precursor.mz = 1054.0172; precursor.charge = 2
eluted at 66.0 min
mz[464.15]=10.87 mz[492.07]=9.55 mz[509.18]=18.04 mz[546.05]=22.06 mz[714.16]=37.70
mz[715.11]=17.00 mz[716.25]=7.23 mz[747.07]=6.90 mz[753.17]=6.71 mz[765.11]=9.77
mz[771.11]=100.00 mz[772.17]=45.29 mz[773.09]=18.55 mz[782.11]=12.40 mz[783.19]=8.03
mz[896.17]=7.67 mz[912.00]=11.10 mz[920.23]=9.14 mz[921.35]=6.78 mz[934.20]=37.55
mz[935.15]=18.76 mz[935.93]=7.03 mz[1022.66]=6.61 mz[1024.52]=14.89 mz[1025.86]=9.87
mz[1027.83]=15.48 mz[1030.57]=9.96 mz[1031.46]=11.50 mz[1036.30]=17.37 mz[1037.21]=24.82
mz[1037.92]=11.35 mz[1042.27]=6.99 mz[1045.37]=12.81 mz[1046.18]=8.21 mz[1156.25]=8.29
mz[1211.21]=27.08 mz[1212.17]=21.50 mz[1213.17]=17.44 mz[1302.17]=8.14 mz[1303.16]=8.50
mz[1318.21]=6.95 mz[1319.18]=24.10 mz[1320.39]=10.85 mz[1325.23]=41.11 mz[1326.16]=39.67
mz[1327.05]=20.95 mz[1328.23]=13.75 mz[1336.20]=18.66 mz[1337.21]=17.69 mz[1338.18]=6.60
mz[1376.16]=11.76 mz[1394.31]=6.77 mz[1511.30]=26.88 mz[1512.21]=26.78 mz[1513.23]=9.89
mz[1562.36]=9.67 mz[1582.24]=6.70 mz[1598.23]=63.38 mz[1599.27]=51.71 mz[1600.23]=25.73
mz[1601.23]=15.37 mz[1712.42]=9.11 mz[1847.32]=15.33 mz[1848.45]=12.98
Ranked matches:
#1 GPLQISWNYNYGPAGNDIK	0.99
Modified residues: none | Elemental formula: C96H139N25O29 | Share of listed intensity explained: 64% | Neutral mass: 2106.020 Da | Stretches of unproven order: G1-L3, Q4-I5, Y9-N10, P13-A14, G15-K19
Identified fragments: 492.07 = b5-NH3 | 509.18 = b5 | 546.05 = y5 | 714.16 = y7 | 715.11 = y7+i | 747.07 = y13-H2O(2+) | 753.17 = y8-H2O | 765.11 = b7-NH3 | 771.11 = y8 | 772.17 = y8+i | 782.11 = b7 | 783.19 = b7+i | 896.17 = b8 | 920.23 = y16(2+) | 934.20 = y9 | 935.15 = y9+i | 1042.27 = b9-NH3 | 1156.25 = b10-NH3 | 1211.21 = y11 | 1212.17 = y11+i | 1318.21 = b11-H2O | 1319.18 = b11-NH3 | 1325.23 = y12 | 1326.16 = y12+i | 1336.20 = b11 | 1337.21 = b11+i | 1511.30 = y13 | 1512.21 = y13+i | 1598.23 = y14 | 1599.27 = y14+i

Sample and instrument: Untargeted LC-MS runs of samples labelled Opuntia (prickly pear cactus), in two groups coded E and EndoR that were acquired on different occasions. The digesting enzyme was trypsin. The fragments were produced by CID. Fragment masses are of low resolution, good to about 0.5 m/z.